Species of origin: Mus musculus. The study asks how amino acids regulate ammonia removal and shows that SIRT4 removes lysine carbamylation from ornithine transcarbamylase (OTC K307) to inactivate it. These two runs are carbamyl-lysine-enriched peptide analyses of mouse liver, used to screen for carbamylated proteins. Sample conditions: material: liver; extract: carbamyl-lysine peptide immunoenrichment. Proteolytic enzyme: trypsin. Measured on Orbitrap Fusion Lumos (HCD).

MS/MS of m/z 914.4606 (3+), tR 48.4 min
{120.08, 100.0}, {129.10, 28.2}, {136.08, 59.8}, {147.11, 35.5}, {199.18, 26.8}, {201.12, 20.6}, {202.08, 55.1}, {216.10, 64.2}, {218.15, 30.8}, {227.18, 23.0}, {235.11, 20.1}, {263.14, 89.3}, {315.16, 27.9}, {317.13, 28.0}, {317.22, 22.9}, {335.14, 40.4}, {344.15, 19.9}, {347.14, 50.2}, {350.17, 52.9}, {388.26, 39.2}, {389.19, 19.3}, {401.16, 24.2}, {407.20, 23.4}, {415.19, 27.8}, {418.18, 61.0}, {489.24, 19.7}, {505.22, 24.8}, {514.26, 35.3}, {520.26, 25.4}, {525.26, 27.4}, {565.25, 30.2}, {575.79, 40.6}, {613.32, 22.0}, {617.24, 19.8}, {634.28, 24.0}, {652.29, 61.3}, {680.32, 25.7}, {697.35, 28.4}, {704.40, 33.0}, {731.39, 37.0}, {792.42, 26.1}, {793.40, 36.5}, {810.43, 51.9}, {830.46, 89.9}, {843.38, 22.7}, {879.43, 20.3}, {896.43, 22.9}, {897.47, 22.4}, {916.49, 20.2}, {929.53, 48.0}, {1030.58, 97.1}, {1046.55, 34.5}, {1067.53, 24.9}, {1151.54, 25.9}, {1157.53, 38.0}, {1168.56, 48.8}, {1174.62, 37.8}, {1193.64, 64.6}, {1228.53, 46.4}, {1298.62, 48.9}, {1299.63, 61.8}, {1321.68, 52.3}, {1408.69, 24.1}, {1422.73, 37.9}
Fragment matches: y1 +K = 147.11, y2 +A = 218.15, y3 +V = 317.22, y4 +A = 388.26, y7 +DDI = 731.39, y8 +V = 830.46, y9 +V = 929.53, y10 +T = 1030.58, y11 +Y = 1193.64, b5 = 697.35, b6 +I = 810.43, b7 +S = 897.47, y1-18 = 129.10, y2-17 = 201.12, b5-17 = 680.32, b6-18 = 792.42, b6-17 = 793.40, b9-18 = 1067.53, b10-18 = 1168.56, imm F = 120.08, imm Y = 136.08
Candidate peptides:
* QIH(+57.02)NFISTSTFSQYTVVDDIAVAK - tentative, 55%
* (+57.02)-QIHNFISTSTFSQYTVVDDIAVAK - doubtful, 15%
The site of the modification is ambiguous.
Observed mass: 2740.360 Da